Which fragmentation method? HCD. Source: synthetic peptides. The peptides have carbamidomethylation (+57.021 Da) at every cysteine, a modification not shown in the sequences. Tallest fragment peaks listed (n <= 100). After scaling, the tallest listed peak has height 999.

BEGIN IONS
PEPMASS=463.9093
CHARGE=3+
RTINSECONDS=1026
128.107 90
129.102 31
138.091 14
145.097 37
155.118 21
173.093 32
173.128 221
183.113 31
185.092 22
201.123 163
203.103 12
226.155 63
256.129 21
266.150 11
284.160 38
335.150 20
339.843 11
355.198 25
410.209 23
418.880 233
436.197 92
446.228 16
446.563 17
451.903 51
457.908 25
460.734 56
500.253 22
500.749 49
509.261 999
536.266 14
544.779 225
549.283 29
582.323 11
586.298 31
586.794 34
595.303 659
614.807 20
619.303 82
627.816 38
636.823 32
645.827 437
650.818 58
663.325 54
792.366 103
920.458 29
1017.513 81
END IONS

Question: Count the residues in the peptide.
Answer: Its length is 12 residues.

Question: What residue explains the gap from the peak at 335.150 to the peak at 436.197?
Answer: The residue matching the gap of 101.047 is threonine (T), residue mass 101.048.

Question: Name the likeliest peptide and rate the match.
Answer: VTTAPKENLTCR
Posterior probability: 99%

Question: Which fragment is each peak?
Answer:
int(TA-CO) 145.097
int(TA) 173.093
a2 173.128
b2-H2O 183.113
int(TT-H2O) 185.092
b2 201.123
int(TT) 203.103
int(PK) 226.155
b3-H2O 284.160
y2 335.150
b4-H2O 355.198
y3 436.197
prec-H2O+++ 457.908
y7++ 460.734
y8-H2O++ 500.253
y8-NH3++ 500.749
y8++ 509.261
y9-NH3++ 536.266
y9++ 544.779
y4 549.283
int(PKENL) 582.323
y10-H2O++ 586.298
y10-NH3++ 586.794
y10++ 595.303
y11-H2O++ 636.823
y11++ 645.827
y5 663.325
y6 792.366
y7 920.458
y8 1017.513

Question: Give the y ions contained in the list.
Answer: y2, y3, y4, y5, y6, y7, y8, y9, y10 and y11.

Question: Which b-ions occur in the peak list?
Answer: b2.